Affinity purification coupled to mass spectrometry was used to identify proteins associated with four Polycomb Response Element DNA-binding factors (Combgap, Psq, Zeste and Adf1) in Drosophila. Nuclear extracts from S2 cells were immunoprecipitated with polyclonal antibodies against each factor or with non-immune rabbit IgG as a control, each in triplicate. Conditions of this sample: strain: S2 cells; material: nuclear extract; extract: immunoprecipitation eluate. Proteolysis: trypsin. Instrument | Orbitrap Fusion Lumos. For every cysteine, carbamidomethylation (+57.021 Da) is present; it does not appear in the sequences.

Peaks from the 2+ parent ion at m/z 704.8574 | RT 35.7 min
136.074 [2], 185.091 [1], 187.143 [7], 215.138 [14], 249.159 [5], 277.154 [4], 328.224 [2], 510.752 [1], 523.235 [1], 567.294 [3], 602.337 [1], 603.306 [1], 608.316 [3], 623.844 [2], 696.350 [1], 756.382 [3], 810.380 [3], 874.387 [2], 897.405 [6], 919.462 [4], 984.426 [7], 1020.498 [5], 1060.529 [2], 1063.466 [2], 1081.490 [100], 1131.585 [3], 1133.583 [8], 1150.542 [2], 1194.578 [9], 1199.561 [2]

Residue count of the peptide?
It has 13 residues.

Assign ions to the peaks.
608.316 is y5; 810.380 is y7; 897.405 is y8; 984.426 is y9; 1081.490 is y10; 1194.578 is y11; 215.138 is b2; 328.224 is b3; 1063.466 is y10-H2O; 187.143 is a2; 696.350 is p-NH3^2; 185.091 is PS internal; 136.074 is Y immonium

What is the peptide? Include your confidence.
TLIPSSSDYGNVR
Reliability: very strong

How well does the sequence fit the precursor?
Computed m/z 704.8570, giving +0.6 ppm error.

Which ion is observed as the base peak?
That peak, m/z 1081.490, is y10: the last 10 residues (PSSSDYGNVR), charge 1+.

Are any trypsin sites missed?
Missed sites: 0.